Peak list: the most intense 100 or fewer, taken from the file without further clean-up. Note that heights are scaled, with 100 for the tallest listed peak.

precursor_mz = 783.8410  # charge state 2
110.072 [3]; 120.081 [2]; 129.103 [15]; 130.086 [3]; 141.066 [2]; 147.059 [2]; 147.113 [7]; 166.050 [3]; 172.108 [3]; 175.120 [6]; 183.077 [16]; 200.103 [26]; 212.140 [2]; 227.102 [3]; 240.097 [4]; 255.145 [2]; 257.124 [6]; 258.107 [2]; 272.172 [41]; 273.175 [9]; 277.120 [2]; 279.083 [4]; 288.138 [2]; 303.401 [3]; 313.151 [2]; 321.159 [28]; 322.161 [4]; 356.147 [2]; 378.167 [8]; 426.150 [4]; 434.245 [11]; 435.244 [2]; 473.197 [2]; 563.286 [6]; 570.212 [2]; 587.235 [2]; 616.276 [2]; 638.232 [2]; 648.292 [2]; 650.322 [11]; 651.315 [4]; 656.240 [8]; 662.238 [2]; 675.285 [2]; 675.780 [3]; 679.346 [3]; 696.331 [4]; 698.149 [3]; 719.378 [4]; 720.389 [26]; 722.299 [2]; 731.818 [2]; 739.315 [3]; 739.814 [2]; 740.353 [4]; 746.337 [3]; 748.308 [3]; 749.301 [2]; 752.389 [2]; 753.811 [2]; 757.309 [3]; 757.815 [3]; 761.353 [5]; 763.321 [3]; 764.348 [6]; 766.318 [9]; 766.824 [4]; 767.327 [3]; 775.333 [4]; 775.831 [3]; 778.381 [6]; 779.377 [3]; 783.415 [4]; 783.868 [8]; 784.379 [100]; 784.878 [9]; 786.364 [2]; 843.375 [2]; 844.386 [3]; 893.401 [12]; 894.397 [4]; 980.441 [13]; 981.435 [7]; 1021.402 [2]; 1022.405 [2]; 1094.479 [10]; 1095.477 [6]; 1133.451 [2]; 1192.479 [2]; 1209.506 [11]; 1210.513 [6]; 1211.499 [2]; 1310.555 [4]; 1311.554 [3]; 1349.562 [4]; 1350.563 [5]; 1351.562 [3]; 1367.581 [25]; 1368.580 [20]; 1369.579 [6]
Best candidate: AQGTDNSDQSEIC(pam)K, 90%
Precursor mass error: +3.0 ppm | Share of listed intensity explained: 47% | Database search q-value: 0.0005 | Precursor neutral mass: 1565.667 Da | Stretches of unproven order: none
Peak assignments: y1-H2O+ 129.103; y1-NH3+ 130.086; y1+ 147.113; a2+ 172.108; b2-NH3+ 183.077; b2+ 200.103; b3-NH3+ 240.097; b3+ 257.124; internal-IC(pam) 288.138; y2+ 321.159; y2+ iso1 322.161; y3+ 434.245; y3+ iso1 435.244; b5+ 473.197; y4+ 563.286; b6-NH3+ 570.212; b6+ 587.235; y5+ 650.322; y12-H2O++ 675.285; y12-NH3++ 675.780; y13-H2O++ 739.315; y13-H2O++ iso1 739.814; y13++ 748.308; y6-NH3+ 761.353; p-NH3++ 775.333; p-NH3++ iso1 775.831; y6+ 778.381; y7+ 893.401; y7+ iso1 894.397; y8+ 980.441; y9+ 1094.479; y9+ iso1 1095.477; b11+ 1133.451; y10-NH3+ 1192.479; y10+ 1209.506; y10+ iso1 1210.513; y11+ 1310.555; y11+ iso1 1311.554; y12-H2O+ 1349.562; y12-NH3+ 1350.563; y12-NH3+ iso1 1351.562; y12+ 1367.581; y12+ iso1 1368.580; y12+ iso2 1369.579

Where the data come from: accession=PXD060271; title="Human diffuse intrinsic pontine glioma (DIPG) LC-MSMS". The specimen is from Homo sapiens. Sample conditions: material: cells; extract: anti-Flag immunoprecipitation. Digestion was done with trypsin. Which instrument and fragmentation? Q Exactive HF and HCD.